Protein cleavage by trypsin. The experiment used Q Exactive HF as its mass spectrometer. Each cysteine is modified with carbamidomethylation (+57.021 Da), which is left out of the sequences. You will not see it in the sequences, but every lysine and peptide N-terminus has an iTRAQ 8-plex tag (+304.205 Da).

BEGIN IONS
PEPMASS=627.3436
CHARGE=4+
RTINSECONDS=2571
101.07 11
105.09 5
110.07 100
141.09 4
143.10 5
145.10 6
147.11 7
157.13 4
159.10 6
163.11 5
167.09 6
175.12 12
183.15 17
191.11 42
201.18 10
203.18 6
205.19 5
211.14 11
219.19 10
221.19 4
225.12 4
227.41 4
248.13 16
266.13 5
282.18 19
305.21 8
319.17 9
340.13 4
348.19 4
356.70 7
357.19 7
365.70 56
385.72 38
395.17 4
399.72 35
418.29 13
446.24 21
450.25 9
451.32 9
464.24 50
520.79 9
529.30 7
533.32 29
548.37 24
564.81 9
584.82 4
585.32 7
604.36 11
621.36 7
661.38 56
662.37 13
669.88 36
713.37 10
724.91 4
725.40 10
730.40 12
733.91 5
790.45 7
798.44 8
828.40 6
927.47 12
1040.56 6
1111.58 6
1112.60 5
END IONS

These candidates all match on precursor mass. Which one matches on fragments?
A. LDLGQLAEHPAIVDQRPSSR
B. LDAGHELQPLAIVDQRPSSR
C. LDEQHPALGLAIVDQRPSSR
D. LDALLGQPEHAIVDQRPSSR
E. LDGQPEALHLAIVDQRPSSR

Answer: B

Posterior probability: 0.99
Peaks accounted for:
y1: 175.12
y4: 446.24
y6: 730.40
y6++: 365.70
y9++: 529.30
y10++: 564.81
y11++: 621.36
y12++: 669.88
y13++: 733.91
y14++: 790.45
b1: 418.29
b2: 533.32
b3: 604.36
b4: 661.38
b5: 798.44
b5++: 399.72
b6: 927.47
b6++: 464.24
b7: 1040.56
b7++: 520.79
b8++: 584.82
b11++: 725.40
y5-NH3: 585.32
y6-NH3: 713.37
y6-H2O++: 356.70
y6-NH3++: 357.19
y7-NH3: 828.40
y10-NH3: 1111.58
y13-H2O++: 724.91
internal PL-CO: 183.15
internal PL: 211.14
internal AGH: 266.13
internal PLA: 282.18
internal AGHE: 395.17
imm(Q): 101.07
imm(H): 110.07